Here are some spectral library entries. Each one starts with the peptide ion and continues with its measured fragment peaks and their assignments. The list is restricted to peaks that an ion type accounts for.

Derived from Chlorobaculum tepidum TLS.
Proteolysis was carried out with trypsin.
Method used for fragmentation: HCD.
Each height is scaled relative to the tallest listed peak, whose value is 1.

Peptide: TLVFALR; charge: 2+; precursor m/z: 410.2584
(185.1284 0.028) int AL
(187.1441 1.000) a2
(191.1177 0.012) int FA-CO
(197.1280 0.015) b2-H2O
(215.1390 0.286) b2
(219.1130 0.025) int FA
(219.1492 0.054) int VF-CO
(247.1439 0.058) int VF
(270.1932 0.015) y2-H2O
(271.1765 0.097) y2-NH3
(288.2038 0.042) y2
(318.1812 0.089) int VFA
(342.2134 0.047) y3-NH3
(359.2401 0.118) y3
(431.2636 0.014) int LVFA
(489.2814 0.036) y4-NH3
(506.3081 0.368) y4
(588.3492 0.018) y5-NH3
(605.3766 0.633) y5
(718.4602 0.038) y6
Confidence in the match: 99%

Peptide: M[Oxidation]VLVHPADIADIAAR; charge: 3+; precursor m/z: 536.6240
(183.1127 0.110) b2-CH4SO
(209.1406 0.080) int VH-CO
(219.1160 0.646) a2
(235.1192 0.075) int HP
(237.1348 0.096) int VH
(247.1121 0.150) b2
(284.1241 0.405) int PAD
(296.1972 0.153) b3-CH4SO
(317.1933 0.318) y3
(350.2188 0.273) int LVH
(360.1951 0.161) b3
(395.2654 0.134) b4-CH4SO
(397.2058 0.086) int PADI
(430.2767 0.471) y4
(440.2228 0.111) b8++
(459.2684 0.097) b4
(506.7758 0.097) y10++
(515.2946 0.180) prec-CH4SO+++
(532.3253 0.109) b5-CH4SO
(545.3039 0.439) y5
(566.3005 0.225) y11-H2O++
(575.3058 0.173) y11++
(596.3237 0.079) b5
(616.3417 0.596) y6
(729.4260 0.327) y7
(844.4532 0.481) y8
(915.4879 0.278) y9
(1012.5416 1.000) y10
Confidence in the match: 99%

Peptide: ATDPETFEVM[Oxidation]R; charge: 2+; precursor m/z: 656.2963
(270.1097 0.366) b3-H2O
(480.7421 0.191) y8-CH4SO++
(486.2661 0.222) y4-CH4SO
(503.7375 0.322) y8-H2O++
(512.7427 0.336) y8++
(550.2638 0.273) y4
(633.3344 0.531) y5-CH4SO
(697.3327 0.315) y5
(734.3832 0.775) y6-CH4SO
(798.3810 0.708) y6
(863.4246 0.277) y7-CH4SO
(864.4265 0.304) y7-CH4SO iso1
(927.4224 0.342) y7
(960.4797 1.000) y8-CH4SO
(1024.4735 0.244) y8
(1025.4849 0.309) y8 iso1
Confidence in the match: 99%

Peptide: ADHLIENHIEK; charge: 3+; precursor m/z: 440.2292
(258.1446 0.749) y2-H2O
(263.6529 0.176) y4++
(276.1553 0.426) y2
(306.1196 0.459) b3-H2O
(324.1302 1.000) b3
(363.1407 0.169) int ENH-H2O
(366.1772 0.211) int DHL
(378.2092 0.197) y9+++
(381.1522 0.197) int ENH
(389.2393 0.348) y3
(409.2191 0.160) a4
(419.2031 0.138) b4-H2O
(437.2142 0.585) b4
(465.7251 0.131) b8++
(494.2367 0.274) int IENH
(508.2878 0.125) y4-H2O
(526.2982 0.147) y4
(550.2983 0.241) b5
(640.3404 0.142) y5
(679.3412 0.133) b6
(752.3597 0.120) y6-NH3
(769.3835 0.347) y6
(793.3823 0.164) b7
(882.4662 0.208) y7
Confidence in the match: 99%